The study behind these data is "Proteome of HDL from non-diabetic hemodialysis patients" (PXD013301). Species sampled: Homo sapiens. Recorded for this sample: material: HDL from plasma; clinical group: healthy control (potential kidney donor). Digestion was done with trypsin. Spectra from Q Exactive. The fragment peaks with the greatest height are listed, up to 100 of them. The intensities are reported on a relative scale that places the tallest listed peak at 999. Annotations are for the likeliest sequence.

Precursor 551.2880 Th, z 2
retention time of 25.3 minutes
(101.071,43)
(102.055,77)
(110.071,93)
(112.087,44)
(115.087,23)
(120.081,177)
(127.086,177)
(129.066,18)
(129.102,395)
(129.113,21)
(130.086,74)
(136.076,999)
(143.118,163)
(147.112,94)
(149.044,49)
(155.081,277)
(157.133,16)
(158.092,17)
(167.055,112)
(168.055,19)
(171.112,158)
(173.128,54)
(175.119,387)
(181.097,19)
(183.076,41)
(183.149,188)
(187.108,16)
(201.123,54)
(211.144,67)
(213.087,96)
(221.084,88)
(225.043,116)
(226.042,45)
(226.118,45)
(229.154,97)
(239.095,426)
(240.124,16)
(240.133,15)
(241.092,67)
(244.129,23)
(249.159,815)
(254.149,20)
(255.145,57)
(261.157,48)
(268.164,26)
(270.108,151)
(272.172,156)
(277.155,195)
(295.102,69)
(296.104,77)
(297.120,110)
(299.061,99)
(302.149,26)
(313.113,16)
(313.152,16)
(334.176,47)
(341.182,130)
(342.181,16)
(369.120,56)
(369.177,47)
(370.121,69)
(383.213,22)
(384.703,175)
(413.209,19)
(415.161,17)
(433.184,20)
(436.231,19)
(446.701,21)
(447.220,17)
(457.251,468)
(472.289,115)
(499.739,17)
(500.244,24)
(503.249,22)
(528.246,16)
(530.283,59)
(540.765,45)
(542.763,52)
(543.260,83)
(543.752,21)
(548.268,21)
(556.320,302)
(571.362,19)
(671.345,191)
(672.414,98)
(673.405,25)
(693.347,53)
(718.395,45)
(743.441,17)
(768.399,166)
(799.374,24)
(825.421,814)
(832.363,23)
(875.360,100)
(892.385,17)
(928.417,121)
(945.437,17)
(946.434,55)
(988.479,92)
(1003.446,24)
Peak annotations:
175.12 → y1+ +R
272.17 → y2+ +P
457.25 → y4+ +GQ
556.32 → y5+ +V
671.35 → y6+ +D
768.40 → y7+ +P
384.70 → y7++
825.42 → y8+ +G
413.21 → y8++
988.48 → y9+ +Y
277.16 → b2+ +LY
334.18 → b3+ +G
158.09 → y1-NH3+
255.15 → y2-NH3+
528.25 → b5-H2O+
249.16 → a2+
127.09 → internal-GP-CO
155.08 → internal-GP
213.09 → internal-PD
226.12 → internal-QP
270.11 → internal-GPD
369.18 → internal-GPDV
101.07 → immonium Q
112.09 → immonium R-NH3
129.11 → immonium R
136.08 → immonium Y
Proposed sequence: LYGPDVGQPR
Est. probability: 99%
Close rivals: -
Modifications: none
Molecular formula: C49H76N14O15
Calculated mass: 1100.5615 Da
Mass error: -0.0 ppm
Matched intensity: 55%
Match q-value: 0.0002
Species: Homo sapiens
Neutral mass: 1100.561 Da